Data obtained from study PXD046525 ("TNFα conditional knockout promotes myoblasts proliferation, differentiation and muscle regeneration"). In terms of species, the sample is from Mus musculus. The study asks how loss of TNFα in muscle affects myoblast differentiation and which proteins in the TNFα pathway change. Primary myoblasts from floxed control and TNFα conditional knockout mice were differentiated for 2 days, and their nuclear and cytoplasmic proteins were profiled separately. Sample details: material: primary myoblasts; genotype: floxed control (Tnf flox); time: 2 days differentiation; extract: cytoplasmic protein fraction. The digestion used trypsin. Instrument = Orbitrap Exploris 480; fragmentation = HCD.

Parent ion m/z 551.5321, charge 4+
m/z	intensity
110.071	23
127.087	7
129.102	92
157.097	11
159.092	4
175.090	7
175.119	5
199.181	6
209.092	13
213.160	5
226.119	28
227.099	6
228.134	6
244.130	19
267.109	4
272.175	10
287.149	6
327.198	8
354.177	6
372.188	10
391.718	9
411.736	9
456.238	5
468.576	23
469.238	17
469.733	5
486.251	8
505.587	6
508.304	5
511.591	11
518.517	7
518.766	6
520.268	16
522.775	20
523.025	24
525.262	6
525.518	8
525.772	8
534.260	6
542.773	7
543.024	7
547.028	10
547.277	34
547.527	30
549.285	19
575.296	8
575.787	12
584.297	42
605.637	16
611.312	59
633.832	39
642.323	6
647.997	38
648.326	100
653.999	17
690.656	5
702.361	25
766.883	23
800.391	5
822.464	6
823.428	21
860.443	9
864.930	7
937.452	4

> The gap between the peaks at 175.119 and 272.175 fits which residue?
For a gap of 97.056, the match is proline (P), with residue mass 97.053.

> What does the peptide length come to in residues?
17 residues in total.

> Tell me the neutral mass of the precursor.
Using (m/z − 1.00728) × 4, the mass is 2202.099 Da.

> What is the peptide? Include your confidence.
1. DKQWLEHVQQEEQPRPR | confident, 99%

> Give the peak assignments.
175.119: y1; 272.175: y2; 327.198: y5^2; 391.718: y6^2; 456.238: y7^2; 520.268: y8^2; 584.297: y9^2; 633.832: y10^2; 702.361: y11^2; 468.576: y11^3; 766.883: y12^2; 511.591: y12^3; 823.428: y13^2; 549.285: y13^3; 611.312: y14^3; 653.999: y15^3; 522.775: y16^4; 244.130: b2; 372.188: b3; 800.391: b6; 937.452: b7; 518.766: b8^2; 508.304: y4-17; 575.296: y9-18^2; 575.787: y9-17^2; 226.119: b2-18; 354.177: b3-18; 547.028: precursor-18^4; 547.277: precursor-17^4; 228.134: VQ internal; 267.109: EH internal; 110.071: Imm-H; 159.092: Imm-W; 523.025: y16^4 13C; 547.527: precursor-17^4 13C